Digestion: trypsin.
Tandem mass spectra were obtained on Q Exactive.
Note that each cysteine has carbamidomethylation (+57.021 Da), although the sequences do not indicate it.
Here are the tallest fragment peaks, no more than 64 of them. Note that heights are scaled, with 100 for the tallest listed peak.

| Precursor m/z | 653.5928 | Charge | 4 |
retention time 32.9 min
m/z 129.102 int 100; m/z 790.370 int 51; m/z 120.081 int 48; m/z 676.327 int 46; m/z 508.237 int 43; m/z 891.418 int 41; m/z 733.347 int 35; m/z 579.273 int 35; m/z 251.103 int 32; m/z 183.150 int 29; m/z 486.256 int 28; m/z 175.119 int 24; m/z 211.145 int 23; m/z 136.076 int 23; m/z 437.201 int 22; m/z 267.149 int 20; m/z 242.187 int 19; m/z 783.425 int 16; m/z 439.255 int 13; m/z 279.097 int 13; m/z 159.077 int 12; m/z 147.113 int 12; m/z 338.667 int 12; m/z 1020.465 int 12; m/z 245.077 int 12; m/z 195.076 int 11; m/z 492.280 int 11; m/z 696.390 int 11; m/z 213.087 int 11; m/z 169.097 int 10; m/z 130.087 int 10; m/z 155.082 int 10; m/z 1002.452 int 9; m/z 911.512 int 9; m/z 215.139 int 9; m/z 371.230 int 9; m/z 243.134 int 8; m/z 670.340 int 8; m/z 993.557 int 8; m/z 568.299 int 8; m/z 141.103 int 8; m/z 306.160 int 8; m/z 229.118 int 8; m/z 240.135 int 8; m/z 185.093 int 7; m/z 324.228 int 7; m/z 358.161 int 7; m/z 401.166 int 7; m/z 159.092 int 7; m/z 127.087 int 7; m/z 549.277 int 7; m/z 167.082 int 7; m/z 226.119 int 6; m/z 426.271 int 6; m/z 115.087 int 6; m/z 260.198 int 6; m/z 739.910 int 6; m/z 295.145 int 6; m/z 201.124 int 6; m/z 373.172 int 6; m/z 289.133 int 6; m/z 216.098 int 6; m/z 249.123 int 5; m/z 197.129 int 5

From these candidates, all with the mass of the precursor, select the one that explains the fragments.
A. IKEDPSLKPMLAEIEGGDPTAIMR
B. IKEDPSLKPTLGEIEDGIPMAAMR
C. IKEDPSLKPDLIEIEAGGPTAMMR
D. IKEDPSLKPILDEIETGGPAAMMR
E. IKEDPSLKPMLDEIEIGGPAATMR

D
b and y ions matched to peaks: 8 for A, 11 for B, 13 for C, 18 for D and 9 for E.

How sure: near certain
Identified fragments:
175.12 → y1
306.16 → y2
437.20 → y3
508.24 → y4
579.27 → y5
676.33 → y6
338.67 → y6++
733.35 → y7
790.37 → y8
891.42 → y9
1020.47 → y10
242.19 → b2
371.23 → b3
486.26 → b4
670.34 → b6
783.43 → b7
911.51 → b8
739.91 → b13++
289.13 → y2-NH3
1002.45 → y10-H2O
127.09 → int. GP-CO
141.10 → int. PA-CO
155.08 → int. GP
159.08 → int. TG
167.08 → int. PS-H2O
169.10 → int. PA
183.15 → int. PI-CO
185.09 → int. PS
201.12 → int. SL
211.15 → int. PI
213.09 → int. DP
215.14 → int. EI-CO
216.10 → int. TGG
226.12 → int. GPA
229.12 → int. LD
240.14 → int. PAA
243.13 → int. EI
245.08 → int. ED
324.23 → int. PIL
358.16 → int. LDE
373.17 → int. KED
426.27 → int. PSLK
439.26 → int. PILD
568.30 → int. PILDE